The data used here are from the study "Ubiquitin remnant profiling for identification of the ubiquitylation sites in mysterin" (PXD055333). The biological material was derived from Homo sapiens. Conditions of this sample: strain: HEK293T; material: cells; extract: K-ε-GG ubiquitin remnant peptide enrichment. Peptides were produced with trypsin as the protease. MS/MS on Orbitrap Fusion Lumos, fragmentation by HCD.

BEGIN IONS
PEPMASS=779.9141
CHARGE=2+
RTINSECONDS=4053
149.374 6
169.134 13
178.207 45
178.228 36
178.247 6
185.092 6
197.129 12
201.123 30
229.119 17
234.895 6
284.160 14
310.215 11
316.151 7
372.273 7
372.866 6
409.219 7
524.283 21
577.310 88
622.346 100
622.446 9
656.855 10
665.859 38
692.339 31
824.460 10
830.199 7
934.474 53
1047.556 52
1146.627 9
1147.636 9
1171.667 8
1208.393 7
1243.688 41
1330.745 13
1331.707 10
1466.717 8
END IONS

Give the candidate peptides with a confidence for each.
{"DISPVLK(gg)DPASFR": "confident, 99%"}

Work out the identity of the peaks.
int. PV-CO 169.13
int. SP 185.09
int. PV 197.13
a2+ 201.12
b2+ 229.12
int. SPV 284.16
int. PVL 310.22
b3+ 316.15
y3+ 409.22
y8++ 524.28
y5+ 577.31
y10++ 622.35
y11-H2O++ 656.86
y11++ 665.86
y6+ 692.34
y7+ 934.47
y8+ 1047.56
y9+ 1146.63
y9+ iso1 1147.64
y10+ 1243.69

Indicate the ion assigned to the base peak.
m/z: 622.346 | Ion: y10++ | Description: the last 10 residues (PVLKDPASFR), charge 2+